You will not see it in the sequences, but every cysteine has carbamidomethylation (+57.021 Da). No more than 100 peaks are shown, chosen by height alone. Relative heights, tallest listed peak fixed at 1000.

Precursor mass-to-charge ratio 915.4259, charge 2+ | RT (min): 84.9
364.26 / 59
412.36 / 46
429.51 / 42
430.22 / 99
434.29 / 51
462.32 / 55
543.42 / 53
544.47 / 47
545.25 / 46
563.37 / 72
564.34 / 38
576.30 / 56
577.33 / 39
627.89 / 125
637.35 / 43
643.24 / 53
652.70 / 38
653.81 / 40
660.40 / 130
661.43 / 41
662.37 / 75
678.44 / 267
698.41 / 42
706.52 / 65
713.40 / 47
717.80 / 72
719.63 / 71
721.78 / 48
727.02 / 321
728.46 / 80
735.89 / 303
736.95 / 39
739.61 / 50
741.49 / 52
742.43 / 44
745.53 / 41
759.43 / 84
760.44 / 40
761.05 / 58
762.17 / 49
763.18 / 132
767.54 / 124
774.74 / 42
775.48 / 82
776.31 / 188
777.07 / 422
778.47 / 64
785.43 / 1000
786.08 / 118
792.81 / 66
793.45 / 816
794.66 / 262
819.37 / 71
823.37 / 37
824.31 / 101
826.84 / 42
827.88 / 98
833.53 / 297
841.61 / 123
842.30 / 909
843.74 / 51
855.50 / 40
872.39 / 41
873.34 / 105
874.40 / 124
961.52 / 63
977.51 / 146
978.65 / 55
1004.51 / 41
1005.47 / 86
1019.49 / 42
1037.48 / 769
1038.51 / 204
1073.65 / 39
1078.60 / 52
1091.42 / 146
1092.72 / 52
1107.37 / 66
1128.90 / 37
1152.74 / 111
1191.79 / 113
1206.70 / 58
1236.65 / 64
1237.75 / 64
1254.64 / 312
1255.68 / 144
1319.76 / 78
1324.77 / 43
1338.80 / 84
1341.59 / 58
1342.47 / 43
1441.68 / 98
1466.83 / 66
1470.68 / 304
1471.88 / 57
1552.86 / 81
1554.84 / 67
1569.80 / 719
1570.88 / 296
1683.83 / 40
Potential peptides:
* SYLKADDPSNYSEVIE (prob. 0.99)
Modified residues: none | Molecular formula: C80H120N18O31 | Precursor mass error: +0.3 ppm | Explained intensity: 61% | Bonds covered: 12 of 15 | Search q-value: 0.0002 | Source protein: Probable clathrin heavy chain (chc1, Q10161) | Measured neutral mass: 1828.837 Da | Order taken from the database: S1-L3, P8-S9
Annotation: 364.26 b3, 563.37 b5, 576.30 y5, 627.89 b11++, 660.40 b6-H2O, 678.44 b6, 727.02 b13-H2O++, 735.89 b13++, 775.48 b7-H2O, 776.31 b7-NH3, 785.43 b14++, 793.45 b7, 842.30 b15++, 977.51 b9, 978.65 b9 isotope, 1019.49 y9-H2O, 1037.48 y9, 1038.51 y9 isotope, 1091.42 b10, 1152.74 y10, 1236.65 b11-H2O, 1254.64 b11, 1255.68 b11 isotope, 1338.80 y12, 1341.59 b12, 1342.47 b12 isotope, 1466.83 y13, 1470.68 b13, 1471.88 b13 isotope, 1569.80 b14, 1570.88 b14 isotope

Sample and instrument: Taxon: Schizosaccharomyces pombe OY26. Sample details: strain: oy26; material: whole cell lysate; extract: in-gel digest with GluC. Peptides were generated by digestion with Glu-C. Spectra were acquired by CID fragmentation; the instrument was LTQ Orbitrap Elite. Expect fragment mass errors of up to 0.5 m/z.